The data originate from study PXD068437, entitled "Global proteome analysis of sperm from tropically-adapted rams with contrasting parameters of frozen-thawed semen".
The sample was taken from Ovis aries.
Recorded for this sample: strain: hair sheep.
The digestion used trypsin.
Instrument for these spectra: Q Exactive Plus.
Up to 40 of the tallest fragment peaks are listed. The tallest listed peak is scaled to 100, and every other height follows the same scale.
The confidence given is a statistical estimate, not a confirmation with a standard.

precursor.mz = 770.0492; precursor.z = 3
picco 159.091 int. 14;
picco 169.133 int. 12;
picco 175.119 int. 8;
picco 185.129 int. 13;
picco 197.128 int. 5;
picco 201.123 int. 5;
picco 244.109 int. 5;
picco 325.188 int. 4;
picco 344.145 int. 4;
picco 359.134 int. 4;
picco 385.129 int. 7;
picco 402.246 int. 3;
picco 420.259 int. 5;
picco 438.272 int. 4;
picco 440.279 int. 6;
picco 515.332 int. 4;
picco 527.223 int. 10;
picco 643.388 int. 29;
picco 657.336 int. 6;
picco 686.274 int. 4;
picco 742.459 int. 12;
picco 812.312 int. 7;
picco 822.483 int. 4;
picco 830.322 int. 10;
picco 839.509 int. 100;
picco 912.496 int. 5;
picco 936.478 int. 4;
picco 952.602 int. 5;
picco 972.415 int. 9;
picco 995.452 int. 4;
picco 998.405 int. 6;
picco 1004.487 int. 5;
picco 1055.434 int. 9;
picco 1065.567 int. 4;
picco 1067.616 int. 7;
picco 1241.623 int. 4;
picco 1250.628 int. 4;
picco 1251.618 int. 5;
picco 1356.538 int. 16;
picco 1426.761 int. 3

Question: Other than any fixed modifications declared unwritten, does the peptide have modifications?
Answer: Yes, it bears carbamidomethylation on C2.

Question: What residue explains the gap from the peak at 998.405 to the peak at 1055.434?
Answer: It works out to 57.029, which fits glycine (G) (residue mass 57.021).

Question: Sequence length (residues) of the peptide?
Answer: The peptide is 22 residues long.

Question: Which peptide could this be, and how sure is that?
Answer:
#1 SC[Carbamidomethyl]HPGFGSPAGWDIPVGALVQR | near certain

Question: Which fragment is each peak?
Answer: y1 175.12 | y3 402.25 | y4 515.33 | y6 643.39 | y7 742.46 | y8 839.51 | y8++ 420.26 | y9 952.60 | y10 1067.62 | b3 385.13 | b6 686.27 | b8 830.32 | b10 998.41 | b11 1055.43 | b13 1356.54 | y8-NH3 822.48 | b8-H2O 812.31 | PV-CO internal 169.13 | AL internal 185.13 | PV internal 197.13 | GW internal 244.11 | PVGA internal 325.19 | GWD internal 359.13 | PVGAL internal 438.27 | PAGWD internal 527.22 | imm(W) 159.09

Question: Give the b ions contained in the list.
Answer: b3, b6, b8, b10, b11 and b13.

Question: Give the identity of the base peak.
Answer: The annotation at m/z 839.509 is y8, which stands for the last 8 residues (PVGALVQR), charge 1+.

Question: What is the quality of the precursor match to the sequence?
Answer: Theoretical m/z = 770.0479, thus error = +1.7 ppm.

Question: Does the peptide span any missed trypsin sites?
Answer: It has none.